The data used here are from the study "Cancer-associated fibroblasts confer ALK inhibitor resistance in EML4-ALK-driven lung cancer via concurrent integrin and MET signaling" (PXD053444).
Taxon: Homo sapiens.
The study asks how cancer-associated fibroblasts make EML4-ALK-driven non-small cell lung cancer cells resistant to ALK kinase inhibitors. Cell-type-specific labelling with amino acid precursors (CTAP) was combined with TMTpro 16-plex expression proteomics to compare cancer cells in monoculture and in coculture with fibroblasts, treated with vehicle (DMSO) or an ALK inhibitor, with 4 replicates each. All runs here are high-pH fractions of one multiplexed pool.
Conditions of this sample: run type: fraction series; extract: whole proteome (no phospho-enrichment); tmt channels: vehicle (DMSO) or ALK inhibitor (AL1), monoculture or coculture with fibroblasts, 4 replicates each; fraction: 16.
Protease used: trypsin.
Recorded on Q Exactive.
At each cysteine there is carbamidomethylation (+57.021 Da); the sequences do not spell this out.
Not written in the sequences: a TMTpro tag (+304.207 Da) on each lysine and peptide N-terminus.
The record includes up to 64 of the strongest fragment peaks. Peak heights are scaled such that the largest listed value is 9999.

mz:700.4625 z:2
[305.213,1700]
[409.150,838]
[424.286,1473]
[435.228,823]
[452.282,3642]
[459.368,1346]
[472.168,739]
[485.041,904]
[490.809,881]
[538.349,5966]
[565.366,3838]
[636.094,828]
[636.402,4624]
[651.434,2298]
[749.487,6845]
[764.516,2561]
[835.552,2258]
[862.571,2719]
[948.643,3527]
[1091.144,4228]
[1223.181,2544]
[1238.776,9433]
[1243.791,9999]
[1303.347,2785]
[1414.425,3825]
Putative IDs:
* FLALISK | 0.99
Chemical formula: C55[13C]14H116N10[15N]4O15
Mass error: +0.6 ppm
Explained intensity: 51%
Bonds covered: 5 of 6
From protein: LisH domain-containing protein ARMC9 (ARMC9, Q7Z3E5)
Organism: Homo sapiens
Precursor neutral mass: 1398.910 Da
Order not fixed by the main ion series: S6-K7
Fragment assignments:
305.213  tag ion
424.286  a1
452.282  b1
538.349  y2
565.366  b2
636.402  b3
651.434  y3
749.487  b4
764.516  y4
835.552  y5
862.571  b5
948.643  y6